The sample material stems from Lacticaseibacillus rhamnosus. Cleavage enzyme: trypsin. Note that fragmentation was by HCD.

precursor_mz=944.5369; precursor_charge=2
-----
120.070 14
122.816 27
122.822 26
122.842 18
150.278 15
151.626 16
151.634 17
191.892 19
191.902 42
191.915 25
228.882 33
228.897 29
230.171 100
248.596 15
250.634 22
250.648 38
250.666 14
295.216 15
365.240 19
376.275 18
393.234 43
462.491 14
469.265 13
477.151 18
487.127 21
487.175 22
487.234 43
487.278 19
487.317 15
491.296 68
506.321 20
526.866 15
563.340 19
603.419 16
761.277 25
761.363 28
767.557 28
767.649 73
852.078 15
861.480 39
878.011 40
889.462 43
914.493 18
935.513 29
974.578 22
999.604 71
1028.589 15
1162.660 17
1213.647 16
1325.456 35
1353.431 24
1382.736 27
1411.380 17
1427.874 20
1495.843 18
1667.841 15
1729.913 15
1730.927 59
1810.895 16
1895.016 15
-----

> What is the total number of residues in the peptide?
It contains 13 residues.

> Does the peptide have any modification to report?
Yes, this peptide carries a TMT 6/10/11-plex tag on the N-terminus and a TMT 6/10/11-plex tag on K12.

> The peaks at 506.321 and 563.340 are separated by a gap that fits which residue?
The gap amounts to 57.019; the matching residue is glycine (G) at residue mass 57.021.

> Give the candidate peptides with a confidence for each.
1. (tmt)-YLGYSTIGEAIK(tmt)D (90%)

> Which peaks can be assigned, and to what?
- 230.17: whole tag
- 365.24: a(1)
- 393.23: b(1)
- 491.30: y(2)
- 506.32: b(2)
- 563.34: b(3)
- 861.48: y(6)
- 878.01: b(12)²⁺
- 914.49: b(6)
- 935.51: prec-H2O²⁺
- 974.58: y(7)
- 1162.66: y(9)
- 1213.65: b(9)
- 1382.74: y(11)
- 1495.84: y(12)

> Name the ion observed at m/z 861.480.
Assignment for m/z 861.480: y(6), i.e. the last 6 residues (GEAIKD), charge 1+.

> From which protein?
Mannitol-1-phosphate 5-dehydrogenase (mtlD, A0AAP8LW84), residues 230 to 242.

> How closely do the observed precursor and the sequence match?
The calculated m/z comes out at 944.5270, for an error of +10.4 ppm.